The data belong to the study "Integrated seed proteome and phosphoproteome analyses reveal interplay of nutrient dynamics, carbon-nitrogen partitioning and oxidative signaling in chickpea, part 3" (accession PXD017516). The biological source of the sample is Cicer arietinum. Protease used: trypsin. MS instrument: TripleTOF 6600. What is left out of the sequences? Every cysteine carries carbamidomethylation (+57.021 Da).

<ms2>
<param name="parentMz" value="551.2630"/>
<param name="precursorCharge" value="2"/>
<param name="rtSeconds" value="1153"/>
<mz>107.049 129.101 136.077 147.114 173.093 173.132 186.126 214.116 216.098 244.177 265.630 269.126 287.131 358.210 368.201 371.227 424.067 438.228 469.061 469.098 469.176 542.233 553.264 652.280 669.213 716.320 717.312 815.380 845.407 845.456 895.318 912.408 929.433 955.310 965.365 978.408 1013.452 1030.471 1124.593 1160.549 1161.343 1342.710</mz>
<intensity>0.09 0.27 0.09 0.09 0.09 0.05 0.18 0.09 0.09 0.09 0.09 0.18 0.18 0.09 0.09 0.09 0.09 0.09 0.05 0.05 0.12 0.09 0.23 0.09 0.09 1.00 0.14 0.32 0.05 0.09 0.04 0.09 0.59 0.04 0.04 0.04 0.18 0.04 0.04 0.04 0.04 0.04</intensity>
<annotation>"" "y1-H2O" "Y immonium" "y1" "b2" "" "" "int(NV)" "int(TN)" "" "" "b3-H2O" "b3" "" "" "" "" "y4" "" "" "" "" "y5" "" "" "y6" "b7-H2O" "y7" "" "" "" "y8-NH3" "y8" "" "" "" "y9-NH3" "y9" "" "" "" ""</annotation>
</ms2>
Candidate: ATNVYDAGYK [99%]
PTMs: none
Monoisotopic mass: 1100.5138 Da
Intensity explained: 68%
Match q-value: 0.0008
Protein match: Presequence protease 1, chloroplastic/mitochondrial-like (LOC101514969, A0A1S2YWZ3)
Residues: 902-911